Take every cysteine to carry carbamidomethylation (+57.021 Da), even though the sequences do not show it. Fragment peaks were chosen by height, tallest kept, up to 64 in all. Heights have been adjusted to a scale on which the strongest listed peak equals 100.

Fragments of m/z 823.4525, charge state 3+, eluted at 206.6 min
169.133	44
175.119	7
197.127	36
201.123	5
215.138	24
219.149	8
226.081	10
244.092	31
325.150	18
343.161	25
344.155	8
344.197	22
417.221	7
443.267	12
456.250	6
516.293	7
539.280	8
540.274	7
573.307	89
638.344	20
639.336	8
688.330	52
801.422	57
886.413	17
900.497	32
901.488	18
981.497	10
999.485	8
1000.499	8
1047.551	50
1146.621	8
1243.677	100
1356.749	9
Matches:
* ENVLTVDDLILPVFVLDGVNQR [99%]
Modifications: none | Elemental formula: C111H182N28O35 | Explained intensity: 95% | Backbone bonds with an ion: 16 of 21 | Protein match: Delta-aminolevulinic acid dehydratase (hemB, Q59643) | Protein positions: 30-51 | Precursor neutral mass: 2467.336 Da | Residues whose order the peaks leave open: E1-N2, T5-D8, N20-Q21
Labelled peaks: int PV-CO (169.133) | y1 (175.119) | int PV (197.127) | int TV (201.123) | int LT (215.138) | b2-H2O (226.081) | b2 (244.092) | b3-H2O (325.150) | b3 (343.161) | int PVF (344.197) | y3 (417.221) | int PVFV (443.267) | b4 (456.250) | y4 (516.293) | b5-H2O (539.280) | b5-NH3 (540.274) | y5 (573.307) | b6-H2O (638.344) | b6-NH3 (639.336) | y6 (688.330) | y7 (801.422) | b8 (886.413) | y8 (900.497) | b9-H2O (981.497) | b9 (999.485) | y9 (1047.551) | y10 (1146.621) | y11 (1243.677) | y12 (1356.749)

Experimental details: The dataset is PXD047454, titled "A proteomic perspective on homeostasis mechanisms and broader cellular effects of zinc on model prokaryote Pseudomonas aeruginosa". The specimen is from Pseudomonas aeruginosa PAO1. Recorded for this sample: material: cells; medium: M9 minimal medium; time: 16 h (mid-log phase). The peptides result from digestion with trypsin. Instrument | Q Exactive.